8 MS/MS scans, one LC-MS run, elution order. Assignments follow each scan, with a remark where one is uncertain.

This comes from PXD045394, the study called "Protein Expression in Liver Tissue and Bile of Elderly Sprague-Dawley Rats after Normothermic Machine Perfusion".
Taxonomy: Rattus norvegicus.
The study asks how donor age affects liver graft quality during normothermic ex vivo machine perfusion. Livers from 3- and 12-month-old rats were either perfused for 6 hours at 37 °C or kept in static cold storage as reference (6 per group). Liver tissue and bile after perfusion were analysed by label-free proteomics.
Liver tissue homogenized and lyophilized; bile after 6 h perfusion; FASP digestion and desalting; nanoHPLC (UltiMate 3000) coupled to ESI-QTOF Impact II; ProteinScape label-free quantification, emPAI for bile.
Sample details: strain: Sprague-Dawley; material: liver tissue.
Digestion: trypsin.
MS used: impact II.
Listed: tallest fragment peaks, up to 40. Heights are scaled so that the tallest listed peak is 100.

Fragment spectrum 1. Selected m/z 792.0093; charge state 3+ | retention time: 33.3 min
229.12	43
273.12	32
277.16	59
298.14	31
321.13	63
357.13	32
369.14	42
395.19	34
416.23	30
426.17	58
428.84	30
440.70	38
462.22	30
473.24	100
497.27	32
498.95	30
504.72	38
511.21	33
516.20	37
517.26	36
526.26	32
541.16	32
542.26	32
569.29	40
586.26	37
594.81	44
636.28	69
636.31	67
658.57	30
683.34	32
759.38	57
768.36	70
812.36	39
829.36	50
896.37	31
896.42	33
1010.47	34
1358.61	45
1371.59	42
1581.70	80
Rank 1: SAQPSTHYMTGSSSGQMYGPGSR, uncertain, 60%
Matched peaks:
ion	m/z
y(4)	416.23
y(5)	473.24
y(6)	636.31
y(14)	1371.59

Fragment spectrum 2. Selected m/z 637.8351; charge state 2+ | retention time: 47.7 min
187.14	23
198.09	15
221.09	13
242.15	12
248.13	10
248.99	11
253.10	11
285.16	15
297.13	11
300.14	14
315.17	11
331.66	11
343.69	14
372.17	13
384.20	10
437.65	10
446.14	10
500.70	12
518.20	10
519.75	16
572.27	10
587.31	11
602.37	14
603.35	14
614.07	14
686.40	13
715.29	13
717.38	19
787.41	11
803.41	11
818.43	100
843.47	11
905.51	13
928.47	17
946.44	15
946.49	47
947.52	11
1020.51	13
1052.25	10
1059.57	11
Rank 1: NTLQTDLSNIR, secure, 99%
PTMs: none
Matched peaks:
ion	m/z
b(2)-H2O	198.09
y(6)	717.38
y(7)	818.43
y(8)	946.49
y(9)	1059.57

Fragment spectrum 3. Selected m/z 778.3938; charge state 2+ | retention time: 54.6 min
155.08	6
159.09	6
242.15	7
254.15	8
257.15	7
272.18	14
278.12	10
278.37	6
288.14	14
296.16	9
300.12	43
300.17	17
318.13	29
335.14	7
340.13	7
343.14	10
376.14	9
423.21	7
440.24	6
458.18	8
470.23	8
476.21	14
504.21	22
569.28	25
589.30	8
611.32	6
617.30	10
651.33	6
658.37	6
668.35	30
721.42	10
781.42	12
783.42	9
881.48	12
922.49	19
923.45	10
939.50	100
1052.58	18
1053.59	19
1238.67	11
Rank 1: TSEWIGTLVEQHR, secure, 99%
PTMs: none
Matched peaks:
ion	m/z
immonium W	159.09
internal-WI-CO	272.18
b(3)-H2O	300.12
internal-WI	300.17
b(3)	318.13
y(3)-NH3	423.21
y(3)	440.24
b(4)	504.21
y(4)	569.28
a(5)	589.30
y(10)-NH3^2	611.32
b(5)	617.30
y(5)-NH3	651.33
y(5)	668.35
y(6)	781.42
y(8)	939.50
y(9)	1052.58
y(9) M+1	1053.59
y(10)	1238.67

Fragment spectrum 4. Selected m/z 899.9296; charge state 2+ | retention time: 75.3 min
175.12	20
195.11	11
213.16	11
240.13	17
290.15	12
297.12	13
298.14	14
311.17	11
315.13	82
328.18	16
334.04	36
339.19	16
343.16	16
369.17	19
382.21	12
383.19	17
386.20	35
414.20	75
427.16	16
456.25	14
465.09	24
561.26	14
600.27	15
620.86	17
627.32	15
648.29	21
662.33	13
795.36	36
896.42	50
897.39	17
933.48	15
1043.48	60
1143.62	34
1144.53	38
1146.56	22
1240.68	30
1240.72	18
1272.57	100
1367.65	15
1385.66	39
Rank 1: AGADVLQTFTFSAAEDR, secure, 99%
PTMs: none
Matched peaks:
ion	m/z
y(1)	175.12
internal-VL	213.16
y(2)	290.15
b(4)-H2O	297.12
b(4)	315.13
internal-DVL	328.18
internal-GADV	343.16
a(5)	386.20
b(5)	414.20
internal-DVLQ	456.25
y(5)	561.26
y(6)	648.29
y(7)	795.36
y(8)	896.42
y(9)	1043.48
y(10)	1144.53
y(11)	1272.57
y(12)-H2O	1367.65
y(12)	1385.66

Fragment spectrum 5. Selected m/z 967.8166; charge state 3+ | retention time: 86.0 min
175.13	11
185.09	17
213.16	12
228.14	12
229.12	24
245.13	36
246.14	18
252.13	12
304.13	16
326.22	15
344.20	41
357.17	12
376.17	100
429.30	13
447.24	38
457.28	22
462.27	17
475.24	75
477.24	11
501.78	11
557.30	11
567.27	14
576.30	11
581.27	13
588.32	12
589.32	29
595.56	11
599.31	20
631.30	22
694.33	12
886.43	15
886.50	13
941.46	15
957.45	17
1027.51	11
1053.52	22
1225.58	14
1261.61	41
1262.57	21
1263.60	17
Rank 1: MPFVIPSINWGGEVIPHAAAQEHSWK, uncertain, 60%
Matched peaks:
ion	m/z
b(3)	376.17
a(4)	447.24
b(4)	475.24
b(5)	588.32
y(11)^2	631.30
y(9)	1027.51
y(11)	1261.61

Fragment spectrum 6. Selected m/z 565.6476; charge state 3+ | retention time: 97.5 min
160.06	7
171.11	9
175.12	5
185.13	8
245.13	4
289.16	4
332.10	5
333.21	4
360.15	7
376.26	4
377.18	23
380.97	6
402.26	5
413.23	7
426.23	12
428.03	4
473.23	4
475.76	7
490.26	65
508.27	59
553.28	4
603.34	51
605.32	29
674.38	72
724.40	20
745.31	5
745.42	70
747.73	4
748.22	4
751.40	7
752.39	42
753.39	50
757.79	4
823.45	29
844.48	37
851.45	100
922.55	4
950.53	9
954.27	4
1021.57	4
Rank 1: RFGFPFVVAALLSDR, secure, 99%
PTMs: none
Matched peaks:
ion	m/z
internal-VA	171.11
internal-AL	185.13
internal-FP	245.13
y(3)-NH3	360.15
y(3)	377.18
b(7)^2	426.23
y(4)-NH3	473.23
b(8)^2	475.76
y(4)	490.26
b(4)	508.27
y(5)	603.34
b(5)	605.32
y(6)	674.38
y(7)	745.42
b(6)	752.39
a(7)	823.45
y(8)	844.48
b(7)	851.45
b(8)	950.53
b(9)	1021.57

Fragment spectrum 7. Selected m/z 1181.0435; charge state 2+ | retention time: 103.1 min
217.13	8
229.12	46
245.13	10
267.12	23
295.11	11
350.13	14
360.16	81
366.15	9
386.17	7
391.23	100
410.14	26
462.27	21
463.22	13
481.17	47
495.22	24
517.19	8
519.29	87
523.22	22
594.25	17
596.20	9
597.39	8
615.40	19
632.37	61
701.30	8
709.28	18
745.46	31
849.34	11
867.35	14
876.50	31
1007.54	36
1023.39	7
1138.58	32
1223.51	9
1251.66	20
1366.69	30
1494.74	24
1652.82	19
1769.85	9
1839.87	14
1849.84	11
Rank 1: IDMYADGTQDLMMMIIGAPFK, secure, 99%
PTMs: none
Matched peaks:
ion	m/z
internal-PF-CO	217.13
b(2)	229.12
internal-PF	245.13
internal-MY-CO	267.12
internal-MY	295.11
internal-YAD	350.13
b(3)	360.16
internal-MYA	366.15
y(3)	391.23
internal-DMY	410.14
y(4)	462.27
internal-DMYA	481.17
a(4)	495.22
y(5)	519.29
b(4)	523.22
b(5)	594.25
y(6)	632.37
b(6)	709.28
y(7)	745.46
b(8)-H2O	849.34
b(8)	867.35
y(8)	876.50
y(9)	1007.54
y(10)	1138.58
b(11)	1223.51
y(11)	1251.66
y(12)	1366.69
y(13)	1494.74
y(15)	1652.82

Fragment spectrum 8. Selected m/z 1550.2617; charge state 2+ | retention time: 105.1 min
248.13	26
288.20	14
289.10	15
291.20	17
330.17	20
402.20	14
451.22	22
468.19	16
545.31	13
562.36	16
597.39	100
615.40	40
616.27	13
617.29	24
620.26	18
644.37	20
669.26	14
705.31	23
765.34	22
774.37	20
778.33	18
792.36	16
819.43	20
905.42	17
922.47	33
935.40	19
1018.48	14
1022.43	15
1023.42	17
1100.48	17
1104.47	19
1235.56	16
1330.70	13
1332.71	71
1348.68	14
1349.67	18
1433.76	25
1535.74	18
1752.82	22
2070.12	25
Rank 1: SELSSNFEQVILGMMTPTVLYDVQELR, probable, 90%
PTMs: none
Matched peaks:
ion	m/z
y(2)	288.20
b(3)	330.17
y(4)	545.31
y(5)	644.37
b(7)	765.34
y(7)-NH3	905.42
y(7)	922.47
b(9)	1022.43
b(9) M+1	1023.42
b(10)-NH3	1104.47
y(11)	1332.71
y(12)	1433.76
b(14)	1535.74